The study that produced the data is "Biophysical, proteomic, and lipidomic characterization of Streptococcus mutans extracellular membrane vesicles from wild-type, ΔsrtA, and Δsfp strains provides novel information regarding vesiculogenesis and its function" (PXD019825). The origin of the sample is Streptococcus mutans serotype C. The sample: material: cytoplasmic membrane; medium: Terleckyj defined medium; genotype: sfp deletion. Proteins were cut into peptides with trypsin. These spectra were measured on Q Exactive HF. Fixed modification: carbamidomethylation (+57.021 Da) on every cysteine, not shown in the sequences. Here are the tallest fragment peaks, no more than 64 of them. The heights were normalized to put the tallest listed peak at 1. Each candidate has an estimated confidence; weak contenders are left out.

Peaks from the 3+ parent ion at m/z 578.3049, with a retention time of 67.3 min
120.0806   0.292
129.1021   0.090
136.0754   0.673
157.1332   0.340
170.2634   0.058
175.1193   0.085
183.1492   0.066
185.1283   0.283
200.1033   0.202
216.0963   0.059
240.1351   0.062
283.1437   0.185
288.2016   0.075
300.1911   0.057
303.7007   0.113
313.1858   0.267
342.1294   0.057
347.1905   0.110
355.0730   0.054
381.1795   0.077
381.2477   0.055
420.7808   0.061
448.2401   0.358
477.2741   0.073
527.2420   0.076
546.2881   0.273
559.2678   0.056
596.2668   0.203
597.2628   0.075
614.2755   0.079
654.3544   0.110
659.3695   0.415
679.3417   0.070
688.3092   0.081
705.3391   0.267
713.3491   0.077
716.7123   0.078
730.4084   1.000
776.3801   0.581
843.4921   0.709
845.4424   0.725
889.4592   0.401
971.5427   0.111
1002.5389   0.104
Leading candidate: ESLSQSVILAQETAEK
Reliability: 90%
Close rivals: none
PTMs: none
Calculated monoisotopic mass: 1731.8891 Da
Precursor mass error: +2.2 ppm
Intensity explained: 28%
Bond coverage: 6 of 15
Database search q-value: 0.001
From protein: DivIVA domain-containing protein (IGS65_005155, A0AAX1K0I7)
Observed mass: 1731.893 Da
Fragment ions: y1-H2O 129.10 | internal SVI 300.19 | internal LAQ 313.19 | y3 347.19 | y4 448.24 | b5-H2O 527.24 | y5-H2O 559.27 | b6-H2O 614.28 | y6-NH3 688.31 | y6 705.34 | b7-H2O 713.35 | y7 776.38 | y8 889.46 | y9 1002.54